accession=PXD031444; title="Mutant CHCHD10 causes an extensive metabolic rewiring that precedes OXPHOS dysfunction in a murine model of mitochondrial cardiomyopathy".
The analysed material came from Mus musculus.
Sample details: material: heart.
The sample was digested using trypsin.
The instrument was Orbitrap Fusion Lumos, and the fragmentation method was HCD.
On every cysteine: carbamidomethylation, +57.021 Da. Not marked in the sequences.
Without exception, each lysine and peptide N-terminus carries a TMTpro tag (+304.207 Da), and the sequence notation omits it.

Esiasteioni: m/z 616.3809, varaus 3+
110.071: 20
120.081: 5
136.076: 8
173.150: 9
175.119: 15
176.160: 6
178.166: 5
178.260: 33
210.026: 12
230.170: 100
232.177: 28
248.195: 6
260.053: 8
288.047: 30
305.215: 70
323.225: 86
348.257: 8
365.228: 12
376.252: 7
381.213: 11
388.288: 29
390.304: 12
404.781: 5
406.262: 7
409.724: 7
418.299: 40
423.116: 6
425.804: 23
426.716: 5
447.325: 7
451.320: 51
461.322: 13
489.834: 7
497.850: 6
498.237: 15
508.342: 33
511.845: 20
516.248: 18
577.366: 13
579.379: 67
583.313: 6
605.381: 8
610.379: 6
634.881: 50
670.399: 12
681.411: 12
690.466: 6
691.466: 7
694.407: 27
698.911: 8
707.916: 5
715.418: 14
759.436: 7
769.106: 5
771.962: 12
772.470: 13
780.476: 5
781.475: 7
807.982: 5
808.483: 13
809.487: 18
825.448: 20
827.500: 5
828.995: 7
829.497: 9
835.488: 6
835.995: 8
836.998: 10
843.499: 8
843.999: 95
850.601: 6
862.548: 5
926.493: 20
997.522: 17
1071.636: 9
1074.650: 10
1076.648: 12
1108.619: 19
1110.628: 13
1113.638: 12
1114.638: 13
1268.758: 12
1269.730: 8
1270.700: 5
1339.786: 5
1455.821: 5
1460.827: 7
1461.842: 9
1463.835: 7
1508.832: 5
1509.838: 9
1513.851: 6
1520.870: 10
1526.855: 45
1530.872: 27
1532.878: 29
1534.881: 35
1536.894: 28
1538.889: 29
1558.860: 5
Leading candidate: LKATMDAGK, 99%
Modifications: only the fixed ones; Molecular formula: C63[13C]21H146N14[15N]6O22S; Theoretical neutral mass: 1846.1168 Da; Intensity explained: 32%; Bonds covered: 8 of 8; Protein's organism: Mus musculus
Ion assignments: 305.215 intact tag, 390.304 a1, 418.299 b1, 425.804 b2^2+, 451.320 y1, 461.322 b3^2+, 508.342 y2, 511.845 b4^2+, 577.366 b5^2+, 579.379 y3, 610.379 precursor-18^3+, 634.881 b6^2+, 670.399 b7^2+, 694.407 y4, 698.911 b8^2+, 715.418 y8^2+, 825.448 y5, 850.601 b2, 926.493 y6, 997.522 y7, 1268.758 b6, 1339.786 b7